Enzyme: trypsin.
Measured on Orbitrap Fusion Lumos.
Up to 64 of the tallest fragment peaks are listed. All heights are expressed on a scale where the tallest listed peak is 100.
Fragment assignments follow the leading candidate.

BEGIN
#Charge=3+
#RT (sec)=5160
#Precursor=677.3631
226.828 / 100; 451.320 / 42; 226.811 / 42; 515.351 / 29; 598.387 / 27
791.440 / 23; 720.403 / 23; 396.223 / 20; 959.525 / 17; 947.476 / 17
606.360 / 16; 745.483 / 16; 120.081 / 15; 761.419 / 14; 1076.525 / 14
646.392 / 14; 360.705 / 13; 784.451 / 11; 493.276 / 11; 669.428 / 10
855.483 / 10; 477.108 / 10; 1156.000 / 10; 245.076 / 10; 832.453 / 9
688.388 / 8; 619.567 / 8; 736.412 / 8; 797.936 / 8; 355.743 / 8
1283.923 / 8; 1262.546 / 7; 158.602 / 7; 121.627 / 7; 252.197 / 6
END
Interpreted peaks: 451.320 [y1 +K(+304.21)]; 598.387 [y2 +F]; 669.428 [y3 +A]; 784.451 [y4 +D]; 855.483 [y5 +A]; 515.351 [b2 +(+304.21)-PL]; 646.392 [b3 +M]; 761.419 [b4 +D]; 832.453 [b5 +A]; 947.476 [b6 +D]; 1076.525 [b7 +E]; 120.081 [immonium F]
Match: (+304.21)-PLMDADEVADAFK(+304.21) 99%
Calculated mass: 2029.0687 Da
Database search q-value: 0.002